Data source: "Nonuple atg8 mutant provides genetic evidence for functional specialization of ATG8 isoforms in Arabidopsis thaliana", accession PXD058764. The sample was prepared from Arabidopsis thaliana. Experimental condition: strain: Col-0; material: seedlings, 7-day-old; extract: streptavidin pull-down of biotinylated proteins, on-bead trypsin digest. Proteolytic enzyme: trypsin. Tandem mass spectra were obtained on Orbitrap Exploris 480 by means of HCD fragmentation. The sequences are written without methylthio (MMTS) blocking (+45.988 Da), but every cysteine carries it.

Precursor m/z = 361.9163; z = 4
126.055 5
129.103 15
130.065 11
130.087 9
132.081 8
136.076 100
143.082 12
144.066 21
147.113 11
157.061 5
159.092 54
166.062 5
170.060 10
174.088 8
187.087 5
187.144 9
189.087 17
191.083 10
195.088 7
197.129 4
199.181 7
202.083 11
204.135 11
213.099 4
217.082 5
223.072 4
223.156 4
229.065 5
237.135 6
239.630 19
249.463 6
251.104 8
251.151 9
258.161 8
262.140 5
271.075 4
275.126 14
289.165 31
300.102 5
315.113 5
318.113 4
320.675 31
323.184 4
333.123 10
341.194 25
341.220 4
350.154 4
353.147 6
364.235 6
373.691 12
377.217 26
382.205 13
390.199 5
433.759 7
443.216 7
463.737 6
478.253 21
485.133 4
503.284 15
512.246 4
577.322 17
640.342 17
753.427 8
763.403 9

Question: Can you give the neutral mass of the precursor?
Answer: The m/z less the proton mass (1.00728), all multiplied by 4, is 1443.636 Da.

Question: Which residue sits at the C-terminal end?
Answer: It is lysine (K).

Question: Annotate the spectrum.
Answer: y1 +K at 147.113, y2 +G at 204.135, y3 +H at 341.194, y4 +H at 478.253, y4^2 at 239.630, y5 +V at 577.322, y5^2 at 289.165, y6 +W at 763.403, y6^2 at 382.205, y7^2 +Y at 463.737, b2 +NS at 202.083, b3 +M at 333.123, y1-H2O at 129.103, y1-NH3 at 130.087, y3-H2O at 323.184, y6-NH3^2 at 373.691, y8-H2O^2 at 512.246, b3-H2O at 315.113, a2 at 174.088, int HG at 195.088, int VH at 237.135, int HH at 275.126, int MAD at 318.113, imm(Y) at 136.076, imm(W) at 159.092

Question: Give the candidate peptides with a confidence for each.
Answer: NSMADYWVHHGK (confidence 99%)

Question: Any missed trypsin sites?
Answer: No, none.